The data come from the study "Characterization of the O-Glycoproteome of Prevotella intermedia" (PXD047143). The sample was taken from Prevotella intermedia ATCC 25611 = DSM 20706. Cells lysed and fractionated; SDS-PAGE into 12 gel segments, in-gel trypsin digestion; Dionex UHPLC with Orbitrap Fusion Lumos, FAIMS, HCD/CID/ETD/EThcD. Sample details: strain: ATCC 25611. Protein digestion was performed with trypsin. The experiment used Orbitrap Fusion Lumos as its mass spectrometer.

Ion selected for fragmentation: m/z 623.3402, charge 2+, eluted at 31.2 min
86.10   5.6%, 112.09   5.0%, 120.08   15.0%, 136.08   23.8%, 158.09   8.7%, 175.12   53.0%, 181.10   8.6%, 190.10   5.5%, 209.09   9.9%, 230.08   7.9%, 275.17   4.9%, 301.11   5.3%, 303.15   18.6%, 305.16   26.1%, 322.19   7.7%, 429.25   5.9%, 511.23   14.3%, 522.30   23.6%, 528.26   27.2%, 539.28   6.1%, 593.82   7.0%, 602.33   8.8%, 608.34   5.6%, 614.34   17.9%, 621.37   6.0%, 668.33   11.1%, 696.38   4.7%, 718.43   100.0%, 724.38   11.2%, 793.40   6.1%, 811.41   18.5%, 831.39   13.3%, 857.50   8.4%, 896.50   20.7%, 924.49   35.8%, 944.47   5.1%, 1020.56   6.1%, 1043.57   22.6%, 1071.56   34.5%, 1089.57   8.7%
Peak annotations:
175.12	y1+ +R
322.19	y2+ +F
522.30	y4+ +SL
724.38	b5+
811.41	b6+ +S
924.49	b7+ +L
1071.56	b8+ +F
158.09	y1-NH3+
305.16	y2-NH3+
793.40	b6-H2O+
696.38	a5+
896.50	a7+
1043.57	a8+
614.34	p-H2O++
86.10	immonium L/I
112.09	immonium R-NH3
120.08	immonium F
136.08	immonium Y
Proposed sequence: YEFRKSLFR
Match probability: 0.98
Modified residues: none
Calculated monoisotopic mass: 1244.6666 Da
Precursor mass error: -0.6 ppm
Backbone bonds with an ion: 4 of 8
Protein's organism: Prevotella intermedia
Observed mass: 1244.666 Da
Order not fixed by the main ion series: Y1-K5
Likely co-fragmented peptide: ADNLYETYAGK [z=2] - y3+ 275.17, b3+ 301.11, y5+ 539.28, y6+ 668.33, y7+ 831.39, y8+ 944.47